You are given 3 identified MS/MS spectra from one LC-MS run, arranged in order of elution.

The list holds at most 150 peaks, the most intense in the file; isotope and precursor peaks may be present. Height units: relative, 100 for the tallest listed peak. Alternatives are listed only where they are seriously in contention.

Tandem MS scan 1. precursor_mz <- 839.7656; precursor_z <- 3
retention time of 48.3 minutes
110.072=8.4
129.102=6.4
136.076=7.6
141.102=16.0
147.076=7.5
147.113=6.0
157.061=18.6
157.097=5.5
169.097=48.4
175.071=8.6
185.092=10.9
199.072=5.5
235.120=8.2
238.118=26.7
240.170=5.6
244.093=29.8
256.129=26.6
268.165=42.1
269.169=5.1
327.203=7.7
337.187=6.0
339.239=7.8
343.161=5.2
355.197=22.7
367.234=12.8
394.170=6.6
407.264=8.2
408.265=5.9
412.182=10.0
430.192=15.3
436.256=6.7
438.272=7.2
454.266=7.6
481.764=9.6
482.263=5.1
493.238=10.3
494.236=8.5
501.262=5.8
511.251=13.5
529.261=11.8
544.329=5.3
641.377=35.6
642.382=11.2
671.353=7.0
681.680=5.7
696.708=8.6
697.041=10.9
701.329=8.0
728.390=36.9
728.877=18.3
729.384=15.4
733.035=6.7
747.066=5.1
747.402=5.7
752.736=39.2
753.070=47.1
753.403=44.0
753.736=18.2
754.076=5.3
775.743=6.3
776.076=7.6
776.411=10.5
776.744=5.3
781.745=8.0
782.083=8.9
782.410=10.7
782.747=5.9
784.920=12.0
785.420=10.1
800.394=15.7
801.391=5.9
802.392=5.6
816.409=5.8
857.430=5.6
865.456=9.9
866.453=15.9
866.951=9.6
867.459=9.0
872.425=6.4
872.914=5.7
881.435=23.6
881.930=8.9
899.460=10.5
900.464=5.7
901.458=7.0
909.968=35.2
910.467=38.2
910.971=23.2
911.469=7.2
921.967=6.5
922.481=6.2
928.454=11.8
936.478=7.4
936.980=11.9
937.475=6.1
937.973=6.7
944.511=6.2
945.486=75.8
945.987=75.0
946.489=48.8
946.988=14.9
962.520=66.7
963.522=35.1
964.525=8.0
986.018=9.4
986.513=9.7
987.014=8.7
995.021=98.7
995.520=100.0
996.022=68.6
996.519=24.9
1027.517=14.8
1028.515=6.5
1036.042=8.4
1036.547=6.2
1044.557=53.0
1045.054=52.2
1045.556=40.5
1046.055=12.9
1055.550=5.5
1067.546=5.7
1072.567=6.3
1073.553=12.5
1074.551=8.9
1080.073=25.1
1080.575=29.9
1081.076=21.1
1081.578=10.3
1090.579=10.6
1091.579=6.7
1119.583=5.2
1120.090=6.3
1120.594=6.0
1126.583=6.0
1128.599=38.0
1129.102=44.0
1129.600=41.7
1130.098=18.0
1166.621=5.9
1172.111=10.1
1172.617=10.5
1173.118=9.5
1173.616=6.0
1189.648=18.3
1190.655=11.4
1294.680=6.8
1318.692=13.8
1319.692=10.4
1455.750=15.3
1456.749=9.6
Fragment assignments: 995.520: y17^2+ iso1 | 995.021: y17^2+ | 945.486: y16^2+ | 945.987: y16^2+ iso1 | 996.022: y17^2+ iso2 | 962.520: y8 | 1044.557: y18^2+ | 1045.054: y18^2+ iso1 | 946.489: y16^2+ iso2 | 169.097: internal PA | 753.070: y20^3+ iso1 | 1129.102: y20^2+ iso1 | 753.403: y20^3+ iso2 | 268.165: internal PAV | 1129.600: y20^2+ iso2 | 1045.556: y18^2+ iso2 | 752.736: y20^3+ | 910.467: y15^2+ iso1 | 1128.599: y20^2+ | 641.377: y5 | 909.968: y15^2+ | 963.522: y8 iso1 | 1080.575: y19^2+ iso1 | 244.093: b3-H2O | 238.118: internal SPA-H2O | 256.129: internal SPA | 1080.073: y19^2+ | 996.519: y17^2+ iso3 | 910.971: y15^2+ iso2 | 355.197: internal SPAV | 1081.076: y19^2+ iso2 | 157.061: b2-H2O | 1189.648: y10 | 753.736: y20^3+ iso3 | 1130.098: y20^2+ iso3 | 141.102: internal PA-CO | 866.453: y14^2+ | 1455.750: y12 | 430.192: b5 | 946.988: y16^2+ iso3 | 1318.692: y11 | 511.251: b6-H2O | 1046.055: y18^2+ iso3 | 367.234: internal PAVV | 1073.553: y9-NH3 | 784.920: y13^2+ | 936.980: y16-NH3^2+ | 529.261: b6 | 1190.655: y10 iso1 | 642.382: y5 iso1 | 185.092: internal SP | 1090.579: y9 | 1172.617: y21^2+ iso1 | 1319.692: y11 iso1 | 1081.578: y19^2+ iso3 | 785.420: y13^2+ iso1 | 1172.111: y21^2+ | 412.182: b5-H2O | 986.513: y17-H2O^2+ iso1 | 1456.749: y12 iso1 | 481.764: y8^2+ | 866.951: y14^2+ iso1 | 1173.118: y21^2+ iso2 | 986.018: y17-H2O^2+ | 867.459: y14^2+ iso2 | 1074.551: y9-NH3 iso1 | 782.083: y21^3+ iso1 | 987.014: y17-H2O^2+ iso2 | 175.071: b2 | 494.236: internal HEVQ | 110.072: Imm-H | 1036.042: y18-NH3^2+ | 235.120: internal PH | 407.264: y3 | 964.525: y8 iso2 | 781.745: y21^3+ | 136.076: Imm-Y | 147.076: a2 | 936.478: y16-H2O^2+ | 438.272: internal PAVVA | 911.469: y15^2+ iso3 | 901.458: y15-NH3^2+ | 937.973: y16-NH3^2+ iso2 | 1091.579: y9 iso1 | 129.102: y1-H2O | 1072.567: y9-H2O | 1036.547: y18-NH3^2+ iso1 | 944.511: y8-H2O | 937.475: y16-NH3^2+ iso1 | 1173.616: y21^2+ iso3 | 147.113: y1 | 157.097: internal SP-CO | 544.329: y4 | 343.161: internal SSPA | 269.169: internal PAV iso1 | 482.263: y8^2+ iso1
Call: SSSPAVVASYLHEVQPHSPHFLK, probability 0.99
Mods: none
Calculated mass: 2516.2812 Da
Precursor error: -2.5 ppm
Explained intensity: 82%
Order not shown by the fragments: P16-S18, F21-L22

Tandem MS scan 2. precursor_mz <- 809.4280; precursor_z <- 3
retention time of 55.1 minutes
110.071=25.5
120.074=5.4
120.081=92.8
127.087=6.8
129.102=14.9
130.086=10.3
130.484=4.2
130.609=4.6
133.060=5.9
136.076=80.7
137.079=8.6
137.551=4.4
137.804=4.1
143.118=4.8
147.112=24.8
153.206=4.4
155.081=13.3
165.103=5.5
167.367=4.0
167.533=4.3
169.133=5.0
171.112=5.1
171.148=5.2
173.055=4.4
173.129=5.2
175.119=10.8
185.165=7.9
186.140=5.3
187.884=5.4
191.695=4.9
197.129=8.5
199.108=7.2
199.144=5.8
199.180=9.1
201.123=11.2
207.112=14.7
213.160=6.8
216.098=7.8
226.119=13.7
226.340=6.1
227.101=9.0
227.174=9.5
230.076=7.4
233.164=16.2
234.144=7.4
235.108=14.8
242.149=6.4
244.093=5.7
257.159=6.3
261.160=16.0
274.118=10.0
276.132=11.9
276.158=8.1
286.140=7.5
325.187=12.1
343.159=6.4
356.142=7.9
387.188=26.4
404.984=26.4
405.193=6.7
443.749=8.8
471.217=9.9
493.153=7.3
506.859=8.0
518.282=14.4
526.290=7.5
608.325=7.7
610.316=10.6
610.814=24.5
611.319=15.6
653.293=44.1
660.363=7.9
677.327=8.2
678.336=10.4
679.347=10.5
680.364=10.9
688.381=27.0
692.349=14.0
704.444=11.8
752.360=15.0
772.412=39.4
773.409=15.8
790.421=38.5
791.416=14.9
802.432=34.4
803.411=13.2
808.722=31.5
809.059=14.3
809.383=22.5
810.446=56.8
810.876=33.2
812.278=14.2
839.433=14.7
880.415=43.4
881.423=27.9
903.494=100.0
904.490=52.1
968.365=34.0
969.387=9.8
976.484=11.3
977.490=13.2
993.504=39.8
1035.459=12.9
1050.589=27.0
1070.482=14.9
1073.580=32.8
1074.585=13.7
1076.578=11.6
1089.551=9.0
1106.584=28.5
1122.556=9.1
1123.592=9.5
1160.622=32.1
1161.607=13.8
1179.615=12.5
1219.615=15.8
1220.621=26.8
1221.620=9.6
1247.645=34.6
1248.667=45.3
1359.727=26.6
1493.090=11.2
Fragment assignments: 903.494: b9 | 120.081: Imm-F | 904.490: b9 iso1 | 772.412: b8-H2O | 790.421: b8 | 1247.645: y12 | 802.432: y7 | 1073.580: y10 | 1160.622: y11 | 1050.589: b10 | 688.381: y6 | 387.188: y3-H2O | 110.071: Imm-H | 147.112: y1 | 773.409: b8-H2O iso1 | 129.102: y1-H2O | 518.282: y4 | 1161.607: b11-NH3 | 1074.585: y10 iso1 | 155.081: b2 | 803.411: precursor-NH3^3+ | 679.347: y13-H2O^2+ | 678.336: b7 iso1 | 130.086: y1-NH3 | 443.749: b9-NH3^2+ | 677.327: b7 | 276.158: y2 | 127.087: a2 | 405.193: y3
Call: GPHLANSILFQSSGLTNGIIEEK as its M+1 isotope, probability 0.85
Mods: none
Calculated mass: 2424.2649 Da
Explained intensity: 37%
Order not shown by the fragments: G1-P2, H3-S7, G14-T16, G18-I19

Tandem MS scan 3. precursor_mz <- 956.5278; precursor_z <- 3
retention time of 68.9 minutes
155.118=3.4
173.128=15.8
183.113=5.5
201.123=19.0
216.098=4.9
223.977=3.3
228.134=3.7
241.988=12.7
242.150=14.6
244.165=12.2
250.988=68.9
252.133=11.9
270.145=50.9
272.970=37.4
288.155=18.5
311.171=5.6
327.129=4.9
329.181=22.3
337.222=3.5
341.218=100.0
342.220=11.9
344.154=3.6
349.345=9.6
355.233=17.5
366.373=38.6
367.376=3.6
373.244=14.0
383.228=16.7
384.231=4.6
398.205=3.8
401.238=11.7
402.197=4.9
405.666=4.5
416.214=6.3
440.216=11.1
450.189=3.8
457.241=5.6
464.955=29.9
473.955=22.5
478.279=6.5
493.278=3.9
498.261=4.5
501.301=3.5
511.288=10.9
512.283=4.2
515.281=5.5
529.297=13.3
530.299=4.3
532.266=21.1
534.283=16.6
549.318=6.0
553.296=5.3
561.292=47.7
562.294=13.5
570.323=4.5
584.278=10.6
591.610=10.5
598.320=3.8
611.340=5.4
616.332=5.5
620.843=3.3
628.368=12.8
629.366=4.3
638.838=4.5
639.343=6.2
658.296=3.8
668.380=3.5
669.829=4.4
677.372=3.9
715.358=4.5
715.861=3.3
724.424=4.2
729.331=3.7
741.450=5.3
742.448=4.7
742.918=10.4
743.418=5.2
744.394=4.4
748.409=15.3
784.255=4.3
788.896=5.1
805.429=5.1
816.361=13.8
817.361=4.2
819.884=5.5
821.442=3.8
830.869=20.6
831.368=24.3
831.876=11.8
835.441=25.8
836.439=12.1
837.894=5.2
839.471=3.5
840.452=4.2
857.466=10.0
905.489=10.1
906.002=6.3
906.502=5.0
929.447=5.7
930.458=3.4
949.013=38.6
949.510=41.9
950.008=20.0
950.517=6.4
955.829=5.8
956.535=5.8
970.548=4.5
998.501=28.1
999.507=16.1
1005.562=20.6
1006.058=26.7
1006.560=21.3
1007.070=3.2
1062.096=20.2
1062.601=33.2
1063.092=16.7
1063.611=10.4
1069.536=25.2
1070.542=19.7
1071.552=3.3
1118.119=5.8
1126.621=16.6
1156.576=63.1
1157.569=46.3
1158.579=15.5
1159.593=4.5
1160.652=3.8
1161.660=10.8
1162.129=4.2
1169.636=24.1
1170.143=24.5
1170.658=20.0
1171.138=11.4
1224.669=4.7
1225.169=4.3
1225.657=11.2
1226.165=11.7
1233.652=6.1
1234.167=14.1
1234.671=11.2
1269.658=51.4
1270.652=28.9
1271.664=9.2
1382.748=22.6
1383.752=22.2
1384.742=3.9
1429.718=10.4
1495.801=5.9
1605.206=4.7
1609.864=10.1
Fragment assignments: 341.218: y3 | 1156.576: y11 | 1269.658: y12 | 270.145: b3-H2O | 949.510: y18^2+ iso1 | 949.013: y18^2+ | 1062.601: y20^2+ iso1 | 1270.652: y12 iso1 | 998.501: y9 | 1006.058: y19^2+ iso1 | 835.441: y8 | 1069.536: y10 | 1170.143: y22^2+ iso1 | 1169.636: y22^2+ | 1382.748: y13 | 329.181: internal SIQ | 1383.752: y13 iso1 | 1006.560: y19^2+ iso2 | 1005.562: y19^2+ | 1062.096: y20^2+ | 950.008: y18^2+ iso2 | 1070.542: y10 iso1 | 201.123: b2 | 288.155: b3 | 355.233: internal QLL | 383.228: b4-H2O | 1126.621: b11-H2O | 999.507: y9 iso1 | 173.128: a2 | 748.409: y7 | 242.150: internal IQ | 373.244: a4 | 529.297: b5 | 244.165: y2 | 836.439: y8 iso1 | 342.220: y3 iso1 | 401.238: b4 | 511.288: b5-H2O | 905.489: y17^2+ | 1609.864: y15 | 857.466: b8 | 1271.664: y12 iso2 | 478.279: y4 | 950.517: y18^2+ iso3 | 416.214: internal SSIQ | 1233.652: y23^2+ | 549.318: y5 | 1495.801: y14 | 457.241: internal IQSQ | 311.171: internal SIQ-H2O | 183.113: b2-H2O | 616.332: b6 | 805.429: y15^2+ | 402.197: internal SSLN | 216.098: internal QS | 1224.669: y23-H2O^2+ | 384.231: b4-H2O iso1 | 970.548: b9 | 744.394: b7 | 1225.169: y23-H2O^2+ iso1 | 530.299: b5 iso1 | 840.452: b8-NH3 | 677.372: y6 | 598.320: b6-H2O | 1160.652: y22-H2O^2+ | 228.134: internal LN | 344.154: internal QSQ | 501.301: a5 | 839.471: b8-H2O | 1071.552: y10 iso2 | 1007.070: y19^2+ iso3
Call: LSSIQSQLLSSLNLLLSAYSAQAHPPK as its M+1 isotope, probability 0.90
Mods: none
Calculated mass: 2865.5600 Da
Explained intensity: 57%
Order not shown by the fragments: L1-S2, S11-L12, P26-K27

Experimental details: Derived from Homo sapiens. Digestion enzyme: trypsin. The fragmentation method was HCD.